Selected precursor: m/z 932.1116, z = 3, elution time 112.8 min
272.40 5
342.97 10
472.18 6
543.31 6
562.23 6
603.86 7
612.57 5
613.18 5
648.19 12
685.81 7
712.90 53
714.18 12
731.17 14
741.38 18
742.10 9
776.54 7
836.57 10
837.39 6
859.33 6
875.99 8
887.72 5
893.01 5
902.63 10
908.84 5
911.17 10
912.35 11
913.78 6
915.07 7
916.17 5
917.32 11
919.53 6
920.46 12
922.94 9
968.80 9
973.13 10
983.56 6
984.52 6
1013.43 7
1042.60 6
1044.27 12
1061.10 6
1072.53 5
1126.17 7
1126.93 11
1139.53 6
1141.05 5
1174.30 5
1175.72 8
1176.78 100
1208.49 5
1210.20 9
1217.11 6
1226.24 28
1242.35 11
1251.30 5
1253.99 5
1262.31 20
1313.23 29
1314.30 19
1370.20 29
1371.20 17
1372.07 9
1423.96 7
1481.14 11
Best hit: (tmt)-SMFLQM(ox)GTTAGPPGEAGGGAGMAEAPR (80%) / (tmt)-SM(ox)FLQMGTTAGPPGEAGGGAGMAEAPR (15%)
The fragments leave the site open.
Observed mass: 2793.313 Da
Assignments for the leading candidate:
  342.97 y3
  472.18 y4
  712.90 y16^2
  714.18 y7-NH3
  731.17 y7
  741.38 y17^2
  776.54 y18^2
  859.33 y9
  875.99 b15^2
  911.17 b16^2
  968.80 b18^2
  973.13 y11
  1044.27 y12
  1126.93 b22^2
  1226.24 b24^2
  1242.35 b9
  1262.31 b25^2
  1313.23 b10
  1314.30 b10 13C
  1370.20 b11
  1371.20 b11 13C

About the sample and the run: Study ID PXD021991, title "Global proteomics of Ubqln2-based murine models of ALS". Species in the dataset: Homo sapiens and Mus musculus. The sample: material: hippocampus; tmt channels: Ubqln2 knockout and wild type littermates mixed; method: TMT10-plex SPS-MS3, Orbitrap Fusion; fraction: 10. The proteins were cleaved with trypsin. Peptide fragmentation: CID. Fragments were measured at unit resolution, so match them within 0.5 m/z.